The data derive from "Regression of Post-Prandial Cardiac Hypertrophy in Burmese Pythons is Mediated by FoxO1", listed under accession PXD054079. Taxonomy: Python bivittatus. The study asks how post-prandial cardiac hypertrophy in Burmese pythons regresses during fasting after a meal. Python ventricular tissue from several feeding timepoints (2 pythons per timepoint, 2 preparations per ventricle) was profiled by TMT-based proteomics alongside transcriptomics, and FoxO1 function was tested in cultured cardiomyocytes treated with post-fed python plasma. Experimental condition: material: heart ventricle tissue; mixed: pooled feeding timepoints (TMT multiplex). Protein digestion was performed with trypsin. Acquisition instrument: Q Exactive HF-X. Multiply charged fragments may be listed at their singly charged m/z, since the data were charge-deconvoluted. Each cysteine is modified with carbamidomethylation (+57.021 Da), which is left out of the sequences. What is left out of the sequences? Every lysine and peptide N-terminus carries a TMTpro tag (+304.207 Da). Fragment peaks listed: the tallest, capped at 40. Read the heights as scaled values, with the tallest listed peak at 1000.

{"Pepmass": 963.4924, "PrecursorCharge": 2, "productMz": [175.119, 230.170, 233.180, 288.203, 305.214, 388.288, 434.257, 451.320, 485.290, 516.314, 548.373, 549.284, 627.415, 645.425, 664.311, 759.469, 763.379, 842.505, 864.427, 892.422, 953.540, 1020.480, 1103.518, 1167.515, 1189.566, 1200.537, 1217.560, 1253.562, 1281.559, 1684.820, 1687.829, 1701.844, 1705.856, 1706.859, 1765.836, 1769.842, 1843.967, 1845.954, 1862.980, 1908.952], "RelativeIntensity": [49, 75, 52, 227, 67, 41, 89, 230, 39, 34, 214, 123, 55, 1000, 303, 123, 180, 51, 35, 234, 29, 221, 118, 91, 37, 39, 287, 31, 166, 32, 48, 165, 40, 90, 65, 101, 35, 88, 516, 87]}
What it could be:
  EDDVQ[Deamidated]QM[Oxidation]NPPK	probable, 95%
PTMs: deamidation on Q5 and oxidation on M7; Chemical formula: C69[13C]14H134N16[15N]4O29S; Calculated monoisotopic mass: 1924.9697 Da; Share of listed intensity explained: 66%; Backbone bonds with an ion: 10 of 10; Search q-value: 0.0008; Source protein: Myosin heavy chain, cardiac muscle isoform isoform X3 (LOC103050634, A0A9F2QWV4); Protein positions: 160-170; Species: Python bivittatus; Order not fixed by the main ion series: none
Fragment ions:
* 305.214 = intact tag
* 434.257 = b1
* 451.320 = y1
* 548.373 = y2
* 549.284 = b2
* 627.415 = y3-H2O
* 645.425 = y3
* 664.311 = b3
* 759.469 = y4
* 763.379 = b4
* 842.505 = y5-CH4SO
* 864.427 = a5
* 892.422 = b5
* 1020.480 = b6
* 1103.518 = b7-CH4SO
* 1167.515 = b7
* 1217.560 = b8-CH4SO
* 1253.562 = a8
* 1281.559 = b8